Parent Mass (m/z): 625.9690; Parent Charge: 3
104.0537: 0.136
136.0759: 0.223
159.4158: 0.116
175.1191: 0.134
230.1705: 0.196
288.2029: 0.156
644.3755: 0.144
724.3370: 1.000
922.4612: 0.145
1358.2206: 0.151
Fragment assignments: y1 +R = 175.1191 | y2 +L = 288.2029 | y5 +LNE = 644.3755 | y7 +DY = 922.4612 | b4 = 724.3370 | imm. M = 104.0537 | imm. Y = 136.0759 | cleaved tag = 230.1705
Proposed peptides:
1) (tmt)-TDYDMVDYLNELR (prob. 90%)
PTMs: a TMT 6/10/11-plex tag on the N-terminus
Molecular formula: C79[13C]4H127N18[15N]O28S
Calculated mass: 1874.8923 Da
Intensity explained: 89%
Cleavages seen: 5 of 12
Protein match: Importin subunit beta-1 (kpnb1, A0A0R4IMZ8)
Species: Danio rerio
Observed mass: 1874.885 Da
Order not shown by the fragments: T1-D4, M5-V6, D7-Y8, L9-E11

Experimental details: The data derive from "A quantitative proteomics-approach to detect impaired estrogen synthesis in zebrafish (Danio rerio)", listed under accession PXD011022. The material is from Danio rerio. The sample: material: testis; time: 21 days exposure. Enzymatic digestion was performed using trypsin. Instrument used: Q Exactive.